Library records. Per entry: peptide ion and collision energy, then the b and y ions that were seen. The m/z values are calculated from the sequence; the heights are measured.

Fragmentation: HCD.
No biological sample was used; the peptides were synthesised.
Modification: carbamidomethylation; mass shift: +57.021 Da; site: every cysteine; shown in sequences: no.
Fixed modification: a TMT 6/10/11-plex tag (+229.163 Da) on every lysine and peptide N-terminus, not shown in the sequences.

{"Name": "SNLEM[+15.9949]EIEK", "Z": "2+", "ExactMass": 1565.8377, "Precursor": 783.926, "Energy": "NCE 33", "mz": [317.202, 376.276, 431.245, 505.318, 544.329, 618.402, 673.372, 747.445, 820.407, 894.480, 949.450, 1023.523, 1062.534, 1136.607, 1191.576, 1250.650], "intensity": [354, 954, 492, 569, 431, 539, 1000, 385, 92, 138, 215, 123, 123, 62, 154, 77], "assignment": ["b1", "y1", "b2", "y2", "b3", "y3", "b4", "y4", "b5", "y5", "b6", "y6", "b7", "y7", "b8", "y8"]}

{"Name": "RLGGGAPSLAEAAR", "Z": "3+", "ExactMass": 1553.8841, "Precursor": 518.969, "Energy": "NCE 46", "mz": [175.119, 193.639, 246.156, 307.203, 317.193, 335.714, 371.232, 386.271, 407.725, 419.758, 446.236, 463.274, 517.273, 519.817, 555.335, 613.398, 619.856, 630.357, 655.375, 670.420, 717.389, 741.457, 814.442, 885.479, 925.542, 942.500, 1056.543, 1169.627], "intensity": [1000, 100, 80, 30, 500, 210, 220, 90, 20, 240, 250, 650, 770, 350, 210, 40, 130, 320, 40, 250, 530, 220, 220, 20, 130, 20, 40, 30], "assignment": ["y1", "b1^2+", "y2", "b4^2+", "y3", "b5^2+", "b6^2+", "b1", "y8^2+", "b7^2+", "y4", "b8^2+", "y5", "b9^2+", "b10^2+", "b4", "b11^2+", "y6", "b12^2+", "b5", "y7", "b6", "y8", "y9", "b8", "y10", "y12", "y13"]}

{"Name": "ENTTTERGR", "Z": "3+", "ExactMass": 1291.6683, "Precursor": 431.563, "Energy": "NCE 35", "mz": [175.119, 194.624, 232.140, 259.146, 309.670, 359.213, 360.193, 388.242, 410.717, 467.739, 473.256, 517.284, 531.275, 559.786, 574.303, 618.332, 675.351, 719.379, 905.441], "intensity": [406, 884, 406, 159, 159, 377, 174, 101, 174, 725, 1000, 174, 290, 377, 913, 159, 275, 87, 159], "assignment": ["y1", "y3^2+", "y2", "y4^2+", "y5^2+", "b1", "y6^2+", "y3", "y7^2+", "y8^2+", "b2", "y4", "b7^2+", "b8^2+", "b3", "y5", "b4", "y6", "b6"]}

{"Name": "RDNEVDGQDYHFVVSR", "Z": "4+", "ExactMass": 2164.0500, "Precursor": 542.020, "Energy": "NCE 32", "mz": [175.119, 251.153, 262.151, 361.219, 372.711, 422.230, 454.243, 460.288, 479.743, 501.298, 508.254, 511.756, 520.241, 569.264, 572.283, 602.287, 604.296, 607.356, 629.797, 661.810, 711.328, 744.415, 779.858, 907.478, 1022.505, 1258.586], "intensity": [70, 30, 20, 80, 200, 20, 210, 210, 230, 20, 30, 10, 120, 50, 80, 10, 30, 460, 1000, 30, 310, 80, 30, 10, 10, 20], "assignment": ["y1", "b2^2+", "y2", "y3", "y6^2+", "b5^2+", "y7^2+", "y4", "b6^2+", "b2", "b7^2+", "y8^2+", "b11^3+", "b12^3+", "b8^2+", "b13^3+", "y10^2+", "y5", "b9^2+", "y11^2+", "b10^2+", "y6", "b11^2+", "y7", "y8", "b9"]}

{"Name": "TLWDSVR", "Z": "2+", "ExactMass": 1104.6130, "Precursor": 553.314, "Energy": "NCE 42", "mz": [175.119, 274.187, 331.218, 361.219, 444.302, 476.246, 630.381, 662.326, 745.408, 775.410, 832.440], "intensity": [1000, 80, 370, 980, 340, 70, 100, 60, 430, 70, 140], "assignment": ["y1", "y2", "b1", "y3", "b2", "y4", "b3", "y5", "b4", "y6", "b5"]}

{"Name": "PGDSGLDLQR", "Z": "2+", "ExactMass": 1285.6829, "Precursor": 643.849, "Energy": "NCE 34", "mz": [175.119, 303.178, 384.244, 416.262, 499.271, 531.289, 586.303, 701.394, 756.409, 788.426, 871.436, 903.453, 960.474, 984.520, 1112.578], "intensity": [440, 50, 40, 1000, 670, 30, 60, 40, 100, 480, 690, 20, 40, 100, 120], "assignment": ["y1", "y2", "b2", "y3", "b3", "y4", "b4", "y6", "b6", "y7", "b7", "y8", "y9", "b8", "b9"]}

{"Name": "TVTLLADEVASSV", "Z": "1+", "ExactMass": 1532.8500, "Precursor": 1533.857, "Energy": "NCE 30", "mz": [331.218, 430.286, 531.334, 644.418, 757.502, 828.539, 943.566, 1072.609, 1171.677, 1242.714, 1329.746, 1416.778], "intensity": [170, 270, 490, 810, 940, 500, 930, 1000, 670, 440, 140, 20], "assignment": ["b1", "b2", "b3", "b4", "b5", "b6", "b7", "b8", "b9", "b10", "b11", "b12"]}

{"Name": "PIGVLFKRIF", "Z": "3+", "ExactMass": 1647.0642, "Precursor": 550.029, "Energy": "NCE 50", "mz": [166.086, 435.271, 440.307, 497.328, 596.397, 604.889, 709.481, 792.529, 856.549, 1052.682, 1208.772], "intensity": [50, 70, 190, 1000, 460, 50, 170, 60, 50, 70, 110], "assignment": ["y1", "y3", "b2", "b3", "b4", "y8^2+", "b5", "y4", "b6", "y6", "y8"]}

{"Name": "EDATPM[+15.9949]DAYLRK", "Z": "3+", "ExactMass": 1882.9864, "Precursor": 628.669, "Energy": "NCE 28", "mz": [359.213, 376.276, 404.766, 440.284, 474.240, 497.798, 545.277, 619.842, 646.325, 670.366, 705.884, 754.866, 763.398, 1005.440, 1076.477], "intensity": [40, 60, 20, 1000, 160, 30, 30, 70, 160, 20, 130, 20, 50, 110, 10], "assignment": ["b1", "y1", "y4^2+", "y5^2+", "b2", "y6^2+", "b3", "y8^2+", "b4", "y9^2+", "y10^2+", "b11^2+", "y11^2+", "b7", "b8"]}

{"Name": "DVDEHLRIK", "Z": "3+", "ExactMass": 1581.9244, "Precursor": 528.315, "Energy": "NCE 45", "mz": [323.234, 345.197, 376.276, 379.776, 413.201, 444.266, 448.306, 469.743, 489.360, 512.827, 547.793, 559.292, 570.340, 619.875, 688.335, 825.394, 938.478], "intensity": [30, 373, 537, 60, 194, 104, 134, 45, 463, 179, 75, 1000, 30, 90, 672, 104, 45], "assignment": ["y3^2+", "b1", "y1", "y4^2+", "b5^2+", "b2", "y5^2+", "b6^2+", "y2", "y6^2+", "b7^2+", "b3", "y7^2+", "y8^2+", "b4", "b5", "b6"]}

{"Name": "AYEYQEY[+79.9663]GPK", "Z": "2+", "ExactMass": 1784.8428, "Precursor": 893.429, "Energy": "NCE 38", "mz": [301.207, 376.276, 464.271, 473.328, 530.350, 593.313, 756.377, 773.380, 884.435, 902.422, 1013.478, 1193.544, 1256.507, 1313.529, 1322.587, 1485.650], "intensity": [910, 230, 500, 590, 600, 1000, 350, 300, 570, 60, 420, 80, 80, 50, 40, 50], "assignment": ["b1", "y1", "b2", "y2", "y3", "b3", "b4", "y4", "b5", "y5", "b6", "y7", "b7", "b8", "y8", "y9"]}

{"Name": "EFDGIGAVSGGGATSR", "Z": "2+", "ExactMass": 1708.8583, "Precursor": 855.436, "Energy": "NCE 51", "mz": [175.119, 262.151, 359.213, 363.199, 396.204, 434.236, 491.257, 506.281, 548.279, 605.300, 621.308, 678.330, 692.332, 791.401, 848.435, 919.459, 1089.565], "intensity": [680, 190, 1000, 50, 30, 30, 30, 230, 30, 70, 970, 860, 40, 150, 380, 130, 40], "assignment": ["y1", "y2", "b1", "y3", "y9^2+", "y4", "y5", "b2", "y6", "y7", "b3", "b4", "y8", "y9", "b6", "y11", "y13"]}

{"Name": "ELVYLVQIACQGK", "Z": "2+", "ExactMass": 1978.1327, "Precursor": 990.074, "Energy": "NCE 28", "mz": [359.213, 433.297, 472.297, 571.365, 721.386, 734.429, 792.424, 847.513, 905.508, 946.581, 1033.566, 1132.635], "intensity": [333, 333, 667, 1000, 333, 667, 667, 667, 333, 667, 667, 333], "assignment": ["b1", "y2", "b2", "b3", "y4", "b4", "y5", "b5", "y6", "b6", "y7", "y8"]}